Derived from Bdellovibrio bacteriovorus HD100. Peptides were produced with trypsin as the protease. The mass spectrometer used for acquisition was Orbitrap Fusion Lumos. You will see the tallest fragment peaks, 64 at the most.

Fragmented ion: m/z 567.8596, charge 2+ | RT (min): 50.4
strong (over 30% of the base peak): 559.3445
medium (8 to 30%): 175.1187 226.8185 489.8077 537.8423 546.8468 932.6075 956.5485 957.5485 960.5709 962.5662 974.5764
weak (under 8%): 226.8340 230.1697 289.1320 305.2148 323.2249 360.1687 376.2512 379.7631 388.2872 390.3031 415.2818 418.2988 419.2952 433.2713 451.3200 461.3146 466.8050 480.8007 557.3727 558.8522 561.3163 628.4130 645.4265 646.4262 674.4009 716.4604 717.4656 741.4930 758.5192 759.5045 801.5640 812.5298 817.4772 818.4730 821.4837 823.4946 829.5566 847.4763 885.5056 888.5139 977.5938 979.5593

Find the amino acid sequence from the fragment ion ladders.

Charge 2+ and m/z 567.8596 put the neutral mass of the precursor at 1133.705 Da.

The y-ion series, read from the C-terminus, with a start of 19.018 (water plus a proton):
y1 175.1187: +156.1009 = R
y ion 561.3163: +386.1976 = an open gap
y ion 674.4009: +113.0846 = L/I
From the last y ion up to MH+: 460.31 = R with the terminal +304.21

Start at 1.007 (a proton) and follow the b series from the N-terminus:
b1 461.3146: +460.3073 = R with the terminal +304.21
b ion 758.5192: +297.2046 = an open gap
b ion 829.5566: +71.0374 = A
The whole peptide (MH+ - H2O) lies 287.14 above the last b ion, matching a gap (could be M + R, or T + W, in either order)

From b 758.5192, y 561.3163 and the neutral mass: 184.12 = a gap (could be A + L/I, in either order)
From b 829.5566, y 175.1187 and the neutral mass: 131.04 = M

These steps get as far as [+304.2071]-RL[184.12 Da]AMR, leaving the gaps open. Read L as L or I.

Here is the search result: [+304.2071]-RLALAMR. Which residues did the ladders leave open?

184.12 = AL (calculated 184.121)
Its calculated mass is 1133.703 Da, and the precursor gives 1133.705.

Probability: 99%
Fragment annotation:
175.12 y1
561.32 y5
674.40 y6
461.31 b1
758.52 b4
379.76 b4^2
829.56 b5
415.28 b5^2
480.80 b6^2
289.13 y2-17
360.17 y3-17
557.37 b2-17
628.41 b3-17
741.49 b4-17
812.53 b5-17
801.56 a5
558.85 precursor-18^2
559.34 precursor-17^2
305.21 whole tag